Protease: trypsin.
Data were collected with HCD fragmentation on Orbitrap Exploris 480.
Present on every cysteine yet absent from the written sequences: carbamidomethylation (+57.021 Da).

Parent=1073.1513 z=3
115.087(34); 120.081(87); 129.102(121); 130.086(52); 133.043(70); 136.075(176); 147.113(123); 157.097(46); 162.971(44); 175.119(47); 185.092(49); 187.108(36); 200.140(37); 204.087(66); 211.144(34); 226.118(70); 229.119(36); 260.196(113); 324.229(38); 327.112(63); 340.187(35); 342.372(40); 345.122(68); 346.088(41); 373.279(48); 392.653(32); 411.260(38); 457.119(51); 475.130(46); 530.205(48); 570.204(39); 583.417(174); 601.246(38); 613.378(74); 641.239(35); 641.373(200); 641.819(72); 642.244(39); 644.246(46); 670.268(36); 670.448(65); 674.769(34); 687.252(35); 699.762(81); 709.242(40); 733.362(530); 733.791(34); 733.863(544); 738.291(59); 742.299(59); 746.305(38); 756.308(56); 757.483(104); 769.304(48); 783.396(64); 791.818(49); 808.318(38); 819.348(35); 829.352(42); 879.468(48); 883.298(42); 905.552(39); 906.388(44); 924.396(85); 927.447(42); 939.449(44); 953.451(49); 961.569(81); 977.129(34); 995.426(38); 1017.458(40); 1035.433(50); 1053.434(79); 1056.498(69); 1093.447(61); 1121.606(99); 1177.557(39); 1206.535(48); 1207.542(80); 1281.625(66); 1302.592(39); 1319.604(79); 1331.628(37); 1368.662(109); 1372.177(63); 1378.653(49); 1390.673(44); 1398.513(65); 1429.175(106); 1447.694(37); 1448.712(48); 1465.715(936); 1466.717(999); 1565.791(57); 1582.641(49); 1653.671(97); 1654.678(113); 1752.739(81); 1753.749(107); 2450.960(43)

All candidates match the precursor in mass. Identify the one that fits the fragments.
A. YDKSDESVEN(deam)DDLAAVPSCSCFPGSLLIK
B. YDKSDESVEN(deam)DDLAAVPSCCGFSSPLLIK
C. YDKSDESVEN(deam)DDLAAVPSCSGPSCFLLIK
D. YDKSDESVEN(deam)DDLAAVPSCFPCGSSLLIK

Option B, YDKSDESVEN(deam)DDLAAVPSCCGFSSPLLIK. b and y ions with a match: 19 for A, 23 for B, 19 for C and 19 for D.

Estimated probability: 95%
Peaks accounted for: [(120.08, "immonium F"), (129.10, "y1-H2O+"), (130.09, "y1-NH3+"), (133.04, "immonium C(cam)"), (136.08, "immonium Y"), (147.11, "y1+"), (157.10, "internal PS-CO"), (185.09, "internal PS"), (187.11, "internal SV"), (211.14, "internal PL"), (229.12, "internal VE"), (260.20, "y2+"), (324.23, "internal PLL"), (327.11, "internal PSC-H2O"), (345.12, "internal PSC"), (346.09, "internal N(deam)DD"), (373.28, "y3+"), (411.26, "internal SPLL"), (475.13, "internal EN(deam)DD"), (583.42, "y5+"), (642.24, "b11++"), (670.45, "y6+"), (699.76, "b12++"), (709.24, "internal PSCCGF"), (733.36, "y13++"), (733.86, "y13++ M+1"), (738.29, "b6+"), (756.31, "b13++"), (757.48, "y7+"), (791.82, "b14++"), (906.39, "b8-H2O+"), (924.40, "b8+"), (961.57, "y9+"), (1035.43, "b9-H2O+"), (1053.43, "b9+"), (1121.61, "y10+"), (1281.63, "y11+"), (1368.66, "y12+"), (1398.51, "b12+"), (1447.69, "y13-H2O+"), (1465.72, "y13+"), (1466.72, "y13+ M+1"), (1582.64, "b14+"), (1653.67, "b15+"), (1654.68, "b15+ M+1"), (1752.74, "b16+"), (1753.75, "b16+ M+1")]